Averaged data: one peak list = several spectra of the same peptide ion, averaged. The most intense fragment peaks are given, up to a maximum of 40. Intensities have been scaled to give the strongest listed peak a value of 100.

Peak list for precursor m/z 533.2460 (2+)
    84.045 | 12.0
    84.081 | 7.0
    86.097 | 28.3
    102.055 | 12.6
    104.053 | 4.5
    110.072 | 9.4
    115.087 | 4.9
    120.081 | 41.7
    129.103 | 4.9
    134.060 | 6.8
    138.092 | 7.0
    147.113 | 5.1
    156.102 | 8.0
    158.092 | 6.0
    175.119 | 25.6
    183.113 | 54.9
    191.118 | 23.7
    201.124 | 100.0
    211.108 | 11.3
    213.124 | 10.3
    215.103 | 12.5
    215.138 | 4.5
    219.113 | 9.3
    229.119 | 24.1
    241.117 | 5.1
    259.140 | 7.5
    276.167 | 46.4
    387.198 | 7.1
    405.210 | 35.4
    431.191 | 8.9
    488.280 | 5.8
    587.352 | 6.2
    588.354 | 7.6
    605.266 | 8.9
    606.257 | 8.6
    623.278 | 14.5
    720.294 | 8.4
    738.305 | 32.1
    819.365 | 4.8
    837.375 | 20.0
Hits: {"EVVDW[Dioxidation]ETR": "secure"}
Elemental formula: C45H68N12O18
Theoretical neutral mass: 1064.4775 Da
Source protein: UPF0337 protein YjbJ (yjbJ, P68206)
Protein positions: 57-64
Taxon: Escherichia coli
Stretches of unproven order: E1-V2
Labelled peaks:
* 84.045 = Imm-E-H2O
* 102.055 = a1
* 158.092 = y1-NH3
* 175.119 = y1
* 201.124 = a2
* 211.108 = b2-H2O
* 215.103 = internal VD
* 229.119 = b2
* 259.140 = y2-NH3
* 276.167 = y2
* 387.198 = y3-H2O
* 405.210 = y3
* 605.266 = y4-H2O
* 606.257 = y4-NH3
* 623.278 = y4
* 720.294 = y5-H2O
* 738.305 = y5
* 819.365 = y6-H2O
* 837.375 = y6

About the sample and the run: Sample species: Escherichia coli. Fragmentation technique: HCD.